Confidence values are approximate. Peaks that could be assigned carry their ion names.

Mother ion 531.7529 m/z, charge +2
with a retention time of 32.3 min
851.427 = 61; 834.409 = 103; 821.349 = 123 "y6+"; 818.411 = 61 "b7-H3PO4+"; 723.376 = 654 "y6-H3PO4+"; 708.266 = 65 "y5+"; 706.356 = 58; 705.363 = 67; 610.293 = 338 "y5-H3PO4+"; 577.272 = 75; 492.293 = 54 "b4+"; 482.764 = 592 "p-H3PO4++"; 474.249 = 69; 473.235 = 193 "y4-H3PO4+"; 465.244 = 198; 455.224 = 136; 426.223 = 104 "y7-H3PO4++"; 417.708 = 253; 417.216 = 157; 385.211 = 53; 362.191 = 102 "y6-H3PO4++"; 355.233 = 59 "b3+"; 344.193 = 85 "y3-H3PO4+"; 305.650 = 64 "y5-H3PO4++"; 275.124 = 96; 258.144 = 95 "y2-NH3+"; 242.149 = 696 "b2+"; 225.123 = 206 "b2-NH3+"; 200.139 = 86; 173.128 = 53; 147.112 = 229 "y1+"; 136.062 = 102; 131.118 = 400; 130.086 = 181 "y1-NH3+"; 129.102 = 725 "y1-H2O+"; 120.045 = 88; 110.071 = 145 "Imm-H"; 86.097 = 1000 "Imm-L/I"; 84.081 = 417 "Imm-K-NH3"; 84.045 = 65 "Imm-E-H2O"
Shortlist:
#1 LQLHES(+79.97)QK, probability 99%
Modified residues: phosphorylation on S6 | Molecular formula: C42H72N13O17P | Calculated mass: 1061.4907 Da | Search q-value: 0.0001 | Measured neutral mass: 1061.491 Da | Residues whose order the peaks leave open: L1-Q2, E5-Q7

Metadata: Species in the dataset: Macaca mulatta and Rattus norvegicus. Experimental condition: material: dorsolateral prefrontal cortex; time: 7 years of age; age group: young; extract: heat-stable fraction, TiO2 phosphopeptide enrichment. Proteolytic enzyme: trypsin. Spectra were acquired on Q Exactive.